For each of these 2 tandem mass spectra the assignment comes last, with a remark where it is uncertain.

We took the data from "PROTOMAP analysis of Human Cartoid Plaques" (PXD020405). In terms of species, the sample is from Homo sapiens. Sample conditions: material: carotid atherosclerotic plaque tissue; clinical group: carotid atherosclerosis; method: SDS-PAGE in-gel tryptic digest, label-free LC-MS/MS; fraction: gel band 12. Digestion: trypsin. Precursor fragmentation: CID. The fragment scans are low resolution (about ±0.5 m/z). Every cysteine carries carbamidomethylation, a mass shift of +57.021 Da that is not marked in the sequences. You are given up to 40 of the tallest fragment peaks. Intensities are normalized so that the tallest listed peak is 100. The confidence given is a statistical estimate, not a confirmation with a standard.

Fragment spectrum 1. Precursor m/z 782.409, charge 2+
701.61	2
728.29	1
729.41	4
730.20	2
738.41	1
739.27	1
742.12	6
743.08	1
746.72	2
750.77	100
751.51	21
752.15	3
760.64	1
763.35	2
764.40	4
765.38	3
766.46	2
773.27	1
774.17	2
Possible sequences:
* RM(+15.99)WVTGVVTQGASR	60%
Peak annotations:
701.61	2 unassigned
728.29	1 unassigned
729.41	4 b6-H2O
730.20	2 unassigned
738.41	1 unassigned
739.27	1 unassigned
742.12	6 unassigned
743.08	1 unassigned
746.72	2 unassigned
750.77	100 unassigned
751.51	21 unassigned
752.15	3 unassigned
760.64	1 unassigned
763.35	2 unassigned
764.40	4 unassigned
765.38	3 unassigned
766.46	2 unassigned
773.27	1 unassigned
774.17	2 unassigned

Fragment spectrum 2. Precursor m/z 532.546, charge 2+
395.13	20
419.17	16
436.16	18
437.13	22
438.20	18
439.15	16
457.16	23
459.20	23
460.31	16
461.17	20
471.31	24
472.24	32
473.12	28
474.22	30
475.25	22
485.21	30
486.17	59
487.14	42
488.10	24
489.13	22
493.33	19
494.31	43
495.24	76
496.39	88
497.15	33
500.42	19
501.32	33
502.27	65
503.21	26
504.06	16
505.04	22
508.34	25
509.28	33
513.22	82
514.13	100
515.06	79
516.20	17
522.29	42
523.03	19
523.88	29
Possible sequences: no peptide assigned